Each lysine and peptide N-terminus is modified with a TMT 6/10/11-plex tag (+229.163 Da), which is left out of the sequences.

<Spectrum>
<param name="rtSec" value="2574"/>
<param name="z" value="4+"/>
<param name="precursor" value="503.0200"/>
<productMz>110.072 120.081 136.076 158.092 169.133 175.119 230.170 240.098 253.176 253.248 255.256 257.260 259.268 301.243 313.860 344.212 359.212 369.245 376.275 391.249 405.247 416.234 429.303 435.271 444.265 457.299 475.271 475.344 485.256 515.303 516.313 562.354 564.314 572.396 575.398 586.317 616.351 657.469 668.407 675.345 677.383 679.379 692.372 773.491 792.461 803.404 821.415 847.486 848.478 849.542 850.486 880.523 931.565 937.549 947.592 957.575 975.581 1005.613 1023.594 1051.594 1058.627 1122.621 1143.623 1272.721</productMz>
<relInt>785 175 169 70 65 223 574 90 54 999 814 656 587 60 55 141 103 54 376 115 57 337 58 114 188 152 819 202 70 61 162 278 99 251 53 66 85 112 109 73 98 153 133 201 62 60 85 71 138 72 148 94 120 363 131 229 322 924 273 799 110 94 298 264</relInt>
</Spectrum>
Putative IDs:
#1 RFYLAGNHEQEFLR, probability 99%
PTMs: only the fixed ones | Monoisotopic mass: 2008.0482 Da | Precursor mass error: +1.3 ppm | Matched intensity: 32% | Backbone bonds with an ion: 9 of 13 | Order taken from the database: R1-L4, F12-L13
Ion assignments: 1051.594 (b7); 110.072 (H immonium); 230.170 (tag ion); 937.549 (b6); 1023.594 (a7); 175.119 (y1); 120.081 (F immonium); 136.076 (Y immonium); 516.313 (b2-NH3); 679.379 (b3-NH3); 692.372 (y5); 435.271 (y3); 668.407 (a3); 564.314 (y4); 880.523 (b5); 821.415 (y6); 675.345 (y5-NH3); 158.092 (y1-NH3); 586.317 (b8-NH3^2); 792.461 (b4-NH3); 803.404 (y6-H2O); 405.247 (b4^2)

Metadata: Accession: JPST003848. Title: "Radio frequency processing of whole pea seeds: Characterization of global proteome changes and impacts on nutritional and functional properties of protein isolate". Taxon: Lathyrus oleraceus subsp. oleraceus. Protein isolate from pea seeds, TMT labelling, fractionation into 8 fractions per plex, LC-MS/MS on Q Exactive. The sample: material: seed protein isolate. The protein sample was treated with trypsin for digestion. Spectrometer: Q Exactive.